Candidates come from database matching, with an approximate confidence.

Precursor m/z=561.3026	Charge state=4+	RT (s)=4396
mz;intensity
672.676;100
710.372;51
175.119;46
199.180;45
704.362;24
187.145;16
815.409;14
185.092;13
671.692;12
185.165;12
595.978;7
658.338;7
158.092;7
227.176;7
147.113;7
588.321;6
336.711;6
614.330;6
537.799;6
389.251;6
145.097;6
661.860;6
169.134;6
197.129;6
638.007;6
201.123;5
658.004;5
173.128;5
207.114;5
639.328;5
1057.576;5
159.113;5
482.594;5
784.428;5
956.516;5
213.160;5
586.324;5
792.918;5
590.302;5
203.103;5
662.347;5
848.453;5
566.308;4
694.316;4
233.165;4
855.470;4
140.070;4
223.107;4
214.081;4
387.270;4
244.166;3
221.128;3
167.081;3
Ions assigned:
175.119  y(1) +R
387.270  y(3) +IV
336.711  y(5)²⁺ +RE
537.799  y(9)²⁺
588.321  y(10)²⁺ +T
661.860  y(11)²⁺ +F
815.409  y(14)²⁺ +GYS
595.978  y(15)³⁺ +R
672.676  y(17)³⁺ +TE
710.372  y(18)³⁺ +L
227.176  b(2) +IL
158.092  y(1)-NH3
784.428  y(6)-NH3
855.470  y(7)-NH3
956.516  y(8)-NH3
1057.576  y(9)-NH3
199.180  a(2)
185.092  int TT-H2O
185.165  int IV-CO
203.103  int TT
213.160  int IV
Best hit: ILTERGYSFTTTAEREIVR
P(correct): 0.99
Other contenders: none found
Monoisotopic mass: 2241.1753 Da
Precursor mass error: +2.6 ppm
Share of listed intensity explained: 65%
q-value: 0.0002

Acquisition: Species: Equus caballus. Proteins were digested with trypsin. The experiment used HCD for fragmentation.